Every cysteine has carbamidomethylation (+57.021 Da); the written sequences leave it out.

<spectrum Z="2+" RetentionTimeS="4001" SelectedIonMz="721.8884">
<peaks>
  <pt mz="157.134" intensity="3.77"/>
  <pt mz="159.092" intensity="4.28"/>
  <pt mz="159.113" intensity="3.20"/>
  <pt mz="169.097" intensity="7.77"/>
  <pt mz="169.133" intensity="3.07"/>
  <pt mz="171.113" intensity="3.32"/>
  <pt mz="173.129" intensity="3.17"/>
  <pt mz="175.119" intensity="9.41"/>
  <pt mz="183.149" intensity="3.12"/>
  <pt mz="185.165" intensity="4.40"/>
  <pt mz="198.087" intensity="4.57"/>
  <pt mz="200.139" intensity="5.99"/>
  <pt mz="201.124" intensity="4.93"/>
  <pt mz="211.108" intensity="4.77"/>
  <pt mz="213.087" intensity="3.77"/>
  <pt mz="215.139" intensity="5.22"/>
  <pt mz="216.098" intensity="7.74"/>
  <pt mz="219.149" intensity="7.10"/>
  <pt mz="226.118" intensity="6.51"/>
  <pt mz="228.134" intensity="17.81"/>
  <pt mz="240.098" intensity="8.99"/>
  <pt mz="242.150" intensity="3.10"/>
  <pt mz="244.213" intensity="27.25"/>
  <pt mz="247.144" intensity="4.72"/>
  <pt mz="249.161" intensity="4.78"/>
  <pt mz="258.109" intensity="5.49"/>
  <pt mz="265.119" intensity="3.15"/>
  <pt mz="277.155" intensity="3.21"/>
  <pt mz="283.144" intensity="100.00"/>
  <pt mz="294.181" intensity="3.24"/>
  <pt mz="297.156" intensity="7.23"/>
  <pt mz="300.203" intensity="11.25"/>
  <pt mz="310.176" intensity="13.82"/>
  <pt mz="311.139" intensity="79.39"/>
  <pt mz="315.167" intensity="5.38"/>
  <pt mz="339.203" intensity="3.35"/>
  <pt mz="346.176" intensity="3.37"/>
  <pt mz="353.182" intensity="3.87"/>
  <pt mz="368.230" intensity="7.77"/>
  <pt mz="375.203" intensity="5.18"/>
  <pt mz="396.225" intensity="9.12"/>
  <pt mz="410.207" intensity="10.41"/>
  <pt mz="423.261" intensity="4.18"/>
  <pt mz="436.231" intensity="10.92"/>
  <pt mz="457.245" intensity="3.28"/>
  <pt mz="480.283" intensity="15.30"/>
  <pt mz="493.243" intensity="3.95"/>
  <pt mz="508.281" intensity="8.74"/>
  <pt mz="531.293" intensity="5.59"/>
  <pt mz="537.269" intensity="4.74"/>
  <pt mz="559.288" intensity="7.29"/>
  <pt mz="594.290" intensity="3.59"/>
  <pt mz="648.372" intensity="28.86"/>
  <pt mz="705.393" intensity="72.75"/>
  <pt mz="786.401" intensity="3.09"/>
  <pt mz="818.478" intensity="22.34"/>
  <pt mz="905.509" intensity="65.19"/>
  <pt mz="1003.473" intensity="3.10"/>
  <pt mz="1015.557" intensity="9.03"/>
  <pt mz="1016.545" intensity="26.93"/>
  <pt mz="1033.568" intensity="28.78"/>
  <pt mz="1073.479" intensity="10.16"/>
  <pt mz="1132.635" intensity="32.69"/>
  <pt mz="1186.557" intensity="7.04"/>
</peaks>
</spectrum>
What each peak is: 310.176 -> y2 +YK | 423.261 -> y3 +L | 480.283 -> y4 +G | 648.372 -> y6 +PA | 705.393 -> y7 +G | 818.478 -> y8 +I | 905.509 -> y9 +S | 1033.568 -> y10 +Q | 1132.635 -> y11 +V | 311.139 -> b2 +YF | 410.207 -> b3 +V | 1015.557 -> y10-18 | 1016.545 -> y10-17 | 508.281 -> y10-18^2 | 283.144 -> a2 | 169.097 -> internal-PA | 171.113 -> internal-IG | 173.129 -> internal-SI-28 | 198.087 -> internal-QS-18 | 200.139 -> internal-VQ-28 | 201.124 -> internal-SI | 216.098 -> internal-QS | 219.149 -> internal-FV-28 | 226.118 -> internal-GPA | 228.134 -> internal-VQ | 242.150 -> internal-AGL | 247.144 -> internal-FV | 249.161 -> internal-LY-28 | 277.155 -> internal-LY | 297.156 -> internal-VQS-18 | 315.167 -> internal-VQS | 339.203 -> internal-IGPA | 375.203 -> internal-FVQ
Rank 1: YFVQSIGPAGLYK (prob. 0.99)
Formula: C70H103N15O18; Monoisotopic mass: 1441.7606 Da; Precursor error: +1.2 ppm; Share of listed intensity explained: 77%; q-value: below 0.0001; Precursor neutral mass: 1441.762 Da

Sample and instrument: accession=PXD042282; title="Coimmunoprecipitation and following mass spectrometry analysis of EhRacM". The sample material stems from Entamoeba histolytica HM-1:IMSS. Recorded for this sample: strain: HM-1:IMSS; material: trophozoites; genotype: HA-EhRacM overexpression; treatment: DSP crosslinking; medium: BIS medium; extract: anti-HA co-immunoprecipitation eluate. The peptides result from digestion with trypsin. The data come from Orbitrap Fusion Lumos.